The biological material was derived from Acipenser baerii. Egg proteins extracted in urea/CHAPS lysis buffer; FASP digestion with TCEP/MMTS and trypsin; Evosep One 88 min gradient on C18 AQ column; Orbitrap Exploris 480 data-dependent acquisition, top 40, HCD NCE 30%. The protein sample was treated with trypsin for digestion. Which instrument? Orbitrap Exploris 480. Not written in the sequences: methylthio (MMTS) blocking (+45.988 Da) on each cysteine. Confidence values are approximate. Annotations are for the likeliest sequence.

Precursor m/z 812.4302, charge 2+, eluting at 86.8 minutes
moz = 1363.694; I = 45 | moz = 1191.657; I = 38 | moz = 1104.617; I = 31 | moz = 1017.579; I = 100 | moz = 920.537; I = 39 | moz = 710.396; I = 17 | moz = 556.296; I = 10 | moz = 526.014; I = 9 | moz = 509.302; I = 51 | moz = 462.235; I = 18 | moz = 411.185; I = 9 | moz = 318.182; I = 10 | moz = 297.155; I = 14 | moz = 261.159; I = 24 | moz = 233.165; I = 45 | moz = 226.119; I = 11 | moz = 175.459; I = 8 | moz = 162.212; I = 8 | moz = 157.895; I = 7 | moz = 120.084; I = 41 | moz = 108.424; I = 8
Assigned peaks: 710.396 -> y6; 920.537 -> y8 +PI; 1017.579 -> y9 +P; 509.302 -> y9++; 1104.617 -> y10 +S; 1191.657 -> y11 +S; 1363.694 -> y13 +GD; 261.159 -> b2 +FL; 318.182 -> b3 +G; 233.165 -> a2
Candidates: {"FLGDSSPPIFAFVAR": "almost certain"}
Formula: C78H114N18O20
Calculated mass: 1622.8457 Da
Precursor mass error: +0.1 ppm
Matched intensity: 74%
Bonds covered: 7 of 14
Residues whose order the peaks leave open: F1-L2, P8-I9, F10-R15